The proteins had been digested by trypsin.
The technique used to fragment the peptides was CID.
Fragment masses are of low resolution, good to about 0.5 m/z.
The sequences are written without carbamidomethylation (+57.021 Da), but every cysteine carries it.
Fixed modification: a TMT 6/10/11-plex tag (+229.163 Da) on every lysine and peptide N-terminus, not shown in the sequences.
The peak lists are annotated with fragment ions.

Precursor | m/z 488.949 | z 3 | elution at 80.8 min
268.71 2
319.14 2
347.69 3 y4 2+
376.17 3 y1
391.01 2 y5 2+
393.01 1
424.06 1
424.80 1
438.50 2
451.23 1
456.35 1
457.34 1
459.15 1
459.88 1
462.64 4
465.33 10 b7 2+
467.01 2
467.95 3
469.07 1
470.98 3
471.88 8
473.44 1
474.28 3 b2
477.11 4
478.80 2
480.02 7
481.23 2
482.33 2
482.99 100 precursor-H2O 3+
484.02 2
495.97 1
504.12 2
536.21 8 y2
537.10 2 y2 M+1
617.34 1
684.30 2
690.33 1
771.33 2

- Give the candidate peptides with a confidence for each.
  MLPISGTCK
Estimated confidence: 98%

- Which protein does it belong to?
  THUMP domain-containing protein 1 (Thumpd1, Q99J36), residues 162 to 170.